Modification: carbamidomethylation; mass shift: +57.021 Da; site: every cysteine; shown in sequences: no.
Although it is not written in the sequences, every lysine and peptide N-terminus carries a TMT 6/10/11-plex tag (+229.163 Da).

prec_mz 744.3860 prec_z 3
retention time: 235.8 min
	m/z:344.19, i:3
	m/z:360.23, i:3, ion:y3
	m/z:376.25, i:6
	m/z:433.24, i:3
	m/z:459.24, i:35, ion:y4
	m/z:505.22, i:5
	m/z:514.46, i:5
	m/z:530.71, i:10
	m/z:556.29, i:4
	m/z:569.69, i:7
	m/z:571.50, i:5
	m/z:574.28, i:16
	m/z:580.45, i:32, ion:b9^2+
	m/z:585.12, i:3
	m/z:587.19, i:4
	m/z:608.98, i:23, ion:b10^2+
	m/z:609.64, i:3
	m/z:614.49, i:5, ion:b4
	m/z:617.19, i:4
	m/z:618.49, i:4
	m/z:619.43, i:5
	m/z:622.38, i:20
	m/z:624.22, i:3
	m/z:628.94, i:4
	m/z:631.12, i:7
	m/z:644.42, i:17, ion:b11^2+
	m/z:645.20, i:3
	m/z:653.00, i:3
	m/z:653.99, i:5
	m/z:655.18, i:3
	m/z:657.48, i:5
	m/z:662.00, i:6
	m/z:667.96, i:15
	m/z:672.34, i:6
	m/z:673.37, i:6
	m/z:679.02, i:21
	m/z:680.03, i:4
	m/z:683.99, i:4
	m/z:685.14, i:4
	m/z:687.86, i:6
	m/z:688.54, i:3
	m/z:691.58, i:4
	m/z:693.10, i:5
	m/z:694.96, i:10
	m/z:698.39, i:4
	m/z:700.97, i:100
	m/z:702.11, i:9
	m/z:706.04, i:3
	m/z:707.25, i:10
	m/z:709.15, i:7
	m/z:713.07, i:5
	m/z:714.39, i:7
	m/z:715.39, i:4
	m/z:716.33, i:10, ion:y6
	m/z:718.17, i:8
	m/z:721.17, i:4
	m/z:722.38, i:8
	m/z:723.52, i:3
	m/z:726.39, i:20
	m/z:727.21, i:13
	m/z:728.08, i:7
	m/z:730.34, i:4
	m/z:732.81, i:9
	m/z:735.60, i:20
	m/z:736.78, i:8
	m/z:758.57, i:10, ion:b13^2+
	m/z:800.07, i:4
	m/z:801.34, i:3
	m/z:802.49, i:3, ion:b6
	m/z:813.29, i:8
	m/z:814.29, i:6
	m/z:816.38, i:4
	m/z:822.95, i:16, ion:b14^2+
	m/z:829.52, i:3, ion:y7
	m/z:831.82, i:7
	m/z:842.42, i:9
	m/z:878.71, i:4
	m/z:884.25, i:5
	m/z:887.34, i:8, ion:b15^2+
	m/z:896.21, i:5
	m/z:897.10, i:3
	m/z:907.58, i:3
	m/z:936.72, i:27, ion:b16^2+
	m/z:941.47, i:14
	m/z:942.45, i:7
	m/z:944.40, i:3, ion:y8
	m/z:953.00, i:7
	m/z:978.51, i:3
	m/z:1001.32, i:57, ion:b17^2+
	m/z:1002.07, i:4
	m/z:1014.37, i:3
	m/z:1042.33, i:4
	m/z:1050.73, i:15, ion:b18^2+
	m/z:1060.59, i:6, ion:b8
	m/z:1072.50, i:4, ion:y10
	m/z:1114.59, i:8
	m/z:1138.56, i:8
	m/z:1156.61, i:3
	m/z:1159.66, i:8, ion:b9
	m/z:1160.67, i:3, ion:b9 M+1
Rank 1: EAALTSEEVGADLEQVEVL
How sure: 0.90
Modifications: only the fixed ones | Elemental formula: C93[13C]4H160N21[15N]O37 | Calculated mass: 2230.1419 Da | Backbone bonds with an ion: 13 of 18 | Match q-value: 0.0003 | Order not shown by the fragments: E1-L4, T5-S6

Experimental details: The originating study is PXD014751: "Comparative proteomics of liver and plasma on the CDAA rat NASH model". The sample was sourced from Rattus norvegicus. Sample conditions: strain: Han Wistar (RjHan:WI); time: 12 weeks on diet; diet: CDAA and CSAA animals mixed in one TMT plex. Protein cleavage by trypsin. Fragment spectra were generated by CID and measured on Orbitrap Fusion Lumos. Fragments were measured at unit resolution, so match them within 0.5 m/z.